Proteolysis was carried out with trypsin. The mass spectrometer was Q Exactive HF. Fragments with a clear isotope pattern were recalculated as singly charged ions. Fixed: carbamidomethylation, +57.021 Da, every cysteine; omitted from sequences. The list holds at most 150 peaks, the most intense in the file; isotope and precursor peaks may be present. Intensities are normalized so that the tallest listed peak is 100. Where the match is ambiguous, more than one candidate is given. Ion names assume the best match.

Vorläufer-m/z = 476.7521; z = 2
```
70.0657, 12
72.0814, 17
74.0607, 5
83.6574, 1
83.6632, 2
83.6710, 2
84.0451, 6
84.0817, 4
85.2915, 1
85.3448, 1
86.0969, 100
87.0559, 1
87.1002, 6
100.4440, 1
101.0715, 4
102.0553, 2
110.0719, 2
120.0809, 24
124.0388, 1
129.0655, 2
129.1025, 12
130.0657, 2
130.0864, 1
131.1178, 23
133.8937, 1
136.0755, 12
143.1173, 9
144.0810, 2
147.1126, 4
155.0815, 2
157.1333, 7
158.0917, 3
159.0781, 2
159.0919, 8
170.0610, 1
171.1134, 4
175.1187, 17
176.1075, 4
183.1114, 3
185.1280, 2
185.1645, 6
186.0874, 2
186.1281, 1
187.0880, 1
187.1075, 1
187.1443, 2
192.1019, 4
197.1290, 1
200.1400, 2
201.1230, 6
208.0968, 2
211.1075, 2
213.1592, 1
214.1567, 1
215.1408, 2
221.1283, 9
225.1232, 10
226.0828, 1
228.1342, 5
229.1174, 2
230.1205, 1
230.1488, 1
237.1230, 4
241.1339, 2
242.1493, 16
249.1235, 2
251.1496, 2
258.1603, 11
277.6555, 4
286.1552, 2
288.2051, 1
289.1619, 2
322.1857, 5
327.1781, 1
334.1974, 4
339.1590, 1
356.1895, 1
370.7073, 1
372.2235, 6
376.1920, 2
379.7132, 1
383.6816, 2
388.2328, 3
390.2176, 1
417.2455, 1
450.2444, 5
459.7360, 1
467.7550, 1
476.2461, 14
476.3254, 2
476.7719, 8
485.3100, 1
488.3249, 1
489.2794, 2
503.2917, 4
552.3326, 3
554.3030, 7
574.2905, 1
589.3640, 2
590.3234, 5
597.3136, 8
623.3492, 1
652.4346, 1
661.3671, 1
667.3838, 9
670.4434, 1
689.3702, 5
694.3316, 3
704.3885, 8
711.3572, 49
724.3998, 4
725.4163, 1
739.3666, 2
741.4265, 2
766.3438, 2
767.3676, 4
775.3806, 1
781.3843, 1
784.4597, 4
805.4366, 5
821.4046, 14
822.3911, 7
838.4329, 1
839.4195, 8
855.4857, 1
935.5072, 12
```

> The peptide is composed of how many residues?
The peptide has 7 residues.

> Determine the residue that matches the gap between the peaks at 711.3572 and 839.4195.
Difference 128.0623, in line with glutamine (Q) (residue mass 128.0586).

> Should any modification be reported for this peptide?
No, none to report.

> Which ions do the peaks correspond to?
175.1187,y1+
322.1857,y2+
450.2444,y3+
597.3136,y4+
711.3572,y5+
839.4195,y6+
242.1493,b2+
356.1895,b3+
158.0917,y1-NH3+
694.3316,y5-NH3+
822.3911,y6-NH3+
225.1232,b2-NH3+
214.1567,a2+
84.0451,Q-NH3 immonium
86.0969,L/I immonium
87.0559,N immonium
101.0715,Q immonium
120.0809,F immonium
87.1002,L/I immonium M+1

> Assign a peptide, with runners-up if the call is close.
LQNFQFR [99%]

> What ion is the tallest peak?
You are looking at L/I immonium at m/z 86.0969, which corresponds to the immonium ion of leucine or isoleucine.

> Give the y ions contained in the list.
y1, y2, y3, y4, y5 and y6.